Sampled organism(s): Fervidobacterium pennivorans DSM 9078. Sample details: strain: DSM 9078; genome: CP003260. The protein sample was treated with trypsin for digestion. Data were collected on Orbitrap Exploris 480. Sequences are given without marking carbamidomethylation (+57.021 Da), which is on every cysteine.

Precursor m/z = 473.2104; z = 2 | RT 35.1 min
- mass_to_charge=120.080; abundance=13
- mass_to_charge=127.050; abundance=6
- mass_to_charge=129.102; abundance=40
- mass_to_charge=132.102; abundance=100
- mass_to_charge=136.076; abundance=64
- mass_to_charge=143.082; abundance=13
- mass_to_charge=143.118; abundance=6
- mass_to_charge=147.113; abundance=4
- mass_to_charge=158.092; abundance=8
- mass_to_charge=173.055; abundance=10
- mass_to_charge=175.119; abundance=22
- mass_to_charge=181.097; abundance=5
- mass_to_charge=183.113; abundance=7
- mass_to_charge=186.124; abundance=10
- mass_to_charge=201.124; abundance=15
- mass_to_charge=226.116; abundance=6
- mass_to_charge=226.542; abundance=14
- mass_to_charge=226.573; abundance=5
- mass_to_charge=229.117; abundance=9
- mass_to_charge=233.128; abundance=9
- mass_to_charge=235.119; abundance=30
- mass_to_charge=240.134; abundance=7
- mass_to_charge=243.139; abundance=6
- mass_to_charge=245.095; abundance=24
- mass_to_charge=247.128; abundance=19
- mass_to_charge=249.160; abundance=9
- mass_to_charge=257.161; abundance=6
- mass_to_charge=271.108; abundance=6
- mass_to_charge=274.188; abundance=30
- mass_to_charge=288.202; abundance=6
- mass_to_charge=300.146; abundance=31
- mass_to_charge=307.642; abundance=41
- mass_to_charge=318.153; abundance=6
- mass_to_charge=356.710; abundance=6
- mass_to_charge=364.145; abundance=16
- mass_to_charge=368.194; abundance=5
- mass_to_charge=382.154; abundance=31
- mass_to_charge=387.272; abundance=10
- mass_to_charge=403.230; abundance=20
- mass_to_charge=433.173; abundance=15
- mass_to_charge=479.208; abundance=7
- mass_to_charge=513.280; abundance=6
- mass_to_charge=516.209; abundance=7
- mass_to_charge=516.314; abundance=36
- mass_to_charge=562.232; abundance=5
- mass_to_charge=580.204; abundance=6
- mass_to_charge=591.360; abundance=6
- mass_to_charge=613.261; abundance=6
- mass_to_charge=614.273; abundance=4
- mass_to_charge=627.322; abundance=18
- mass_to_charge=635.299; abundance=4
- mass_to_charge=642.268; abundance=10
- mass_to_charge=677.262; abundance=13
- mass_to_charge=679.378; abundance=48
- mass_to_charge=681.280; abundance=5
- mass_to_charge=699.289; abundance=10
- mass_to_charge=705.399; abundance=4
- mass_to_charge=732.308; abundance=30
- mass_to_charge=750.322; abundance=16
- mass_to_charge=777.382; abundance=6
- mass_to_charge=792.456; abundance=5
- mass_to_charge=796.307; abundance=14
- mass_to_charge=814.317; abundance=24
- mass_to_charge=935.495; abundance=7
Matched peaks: 132.102 [y1] | 247.128 [y2] | 235.119 [b2] | 382.154 [b3] | 479.208 [b4] | 642.268 [b5] | 699.289 [b6] | 814.317 [b7] | 229.117 [y2-H2O] | 318.153 [b3-CH4SO] | 364.145 [b3-H2O] | 681.280 [b6-H2O] | 750.322 [b7-CH4SO] | 796.307 [b7-H2O] | 614.273 [a5] | 433.173 [int PYGD] | 562.232 [int PM[Oxidation]PYG] | 677.262 [int PM[Oxidation]PYGD] | 136.076 [Y immonium]
Call: HPM[Oxidation]PYGDL
Match confidence: 99%
Elemental formula: C42H60N10O13S | Calculated mass: 944.4062 Da | Mass error: +0.0 ppm | Intensity explained: 40% | Bond coverage: 6 of 7 | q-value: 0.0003 | Precursor neutral mass: 944.406 Da | Termini: one end was not made by the enzyme